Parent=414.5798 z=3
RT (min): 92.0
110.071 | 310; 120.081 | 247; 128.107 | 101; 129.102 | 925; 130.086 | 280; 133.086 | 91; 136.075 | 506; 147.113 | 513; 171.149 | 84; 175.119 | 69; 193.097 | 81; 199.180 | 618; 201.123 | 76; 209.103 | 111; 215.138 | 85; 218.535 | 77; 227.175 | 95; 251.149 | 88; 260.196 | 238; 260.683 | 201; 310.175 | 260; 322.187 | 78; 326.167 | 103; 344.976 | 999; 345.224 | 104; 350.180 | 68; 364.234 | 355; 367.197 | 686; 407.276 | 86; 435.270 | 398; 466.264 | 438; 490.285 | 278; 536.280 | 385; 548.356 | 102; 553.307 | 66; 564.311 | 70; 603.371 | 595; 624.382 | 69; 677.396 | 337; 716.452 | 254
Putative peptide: LLHAIEVVGYK
P(correct): 99%
Modified residues: none
Elemental formula: C59H96N14O15
Share of listed intensity explained: 59%
Bonds covered: 9 of 10
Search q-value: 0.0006
Neutral mass: 1240.718 Da
Order taken from the database: none
What each peak is: [(110.071, "immonium H"), (129.102, "y1-18"), (130.086, "y1-17"), (136.075, "immonium Y"), (147.113, "y1"), (199.180, "a2"), (209.103, "internal-HA"), (227.175, "b2"), (251.149, "internal-LH"), (310.175, "y2"), (322.187, "internal-LHA"), (364.234, "b3"), (367.197, "y3"), (407.276, "a4"), (435.270, "b4"), (466.264, "y4"), (548.356, "b5"), (677.396, "b6")]

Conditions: The sample material stems from Nautilia sp. PV-1. Proteins were subjected to digestion with trypsin. The instrument in this experiment was Q Exactive HF.